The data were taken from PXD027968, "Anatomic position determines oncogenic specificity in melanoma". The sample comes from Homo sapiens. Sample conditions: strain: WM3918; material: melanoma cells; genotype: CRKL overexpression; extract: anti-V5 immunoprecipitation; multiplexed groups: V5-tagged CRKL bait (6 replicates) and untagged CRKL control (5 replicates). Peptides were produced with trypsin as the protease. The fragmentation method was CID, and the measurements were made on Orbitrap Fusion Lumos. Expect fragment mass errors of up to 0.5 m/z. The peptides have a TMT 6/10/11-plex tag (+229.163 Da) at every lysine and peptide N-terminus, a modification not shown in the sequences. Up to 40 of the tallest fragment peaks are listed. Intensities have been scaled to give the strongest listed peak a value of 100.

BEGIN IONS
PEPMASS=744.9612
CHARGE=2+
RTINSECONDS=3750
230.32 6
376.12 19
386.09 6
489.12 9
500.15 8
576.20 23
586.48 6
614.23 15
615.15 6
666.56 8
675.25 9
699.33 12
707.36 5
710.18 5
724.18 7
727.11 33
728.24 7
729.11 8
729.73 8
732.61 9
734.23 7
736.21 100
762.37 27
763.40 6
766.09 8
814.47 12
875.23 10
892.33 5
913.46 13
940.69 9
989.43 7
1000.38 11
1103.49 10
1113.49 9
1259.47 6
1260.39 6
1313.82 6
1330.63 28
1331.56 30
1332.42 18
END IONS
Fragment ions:
376.12 → y1 +K
489.12 → y2 +L
576.20 → y3 +S
675.25 → y4 +V
762.37 → y5 +S
875.23 → y6 +I
989.43 → y7 +N
1103.49 → y8 +N
386.09 → b2 +GV
500.15 → b3 +N
614.23 → b4 +N
727.11 → b5 +I
814.47 → b6 +S
913.46 → b7 +V
1000.38 → b8 +S
1113.49 → b9 +L
710.18 → b5-NH3
699.33 → a5
736.21 → precursor-H2O 2+
615.15 → b4 iso1
728.24 → b5 iso1
763.40 → y5 iso1
Ranked matches:
1) GVNNISVSLK (99%)
PTMs: only the fixed ones | Monoisotopic mass: 1487.9077 Da | Cleavages seen: 8 of 9 | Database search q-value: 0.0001 | Protein: Neuron navigator 1 (NAV1, Q8NEY1) | Position in protein: 1511-1520 | Species: Homo sapiens | Observed mass: 1487.908 Da | Residues whose order the peaks leave open: G1-V2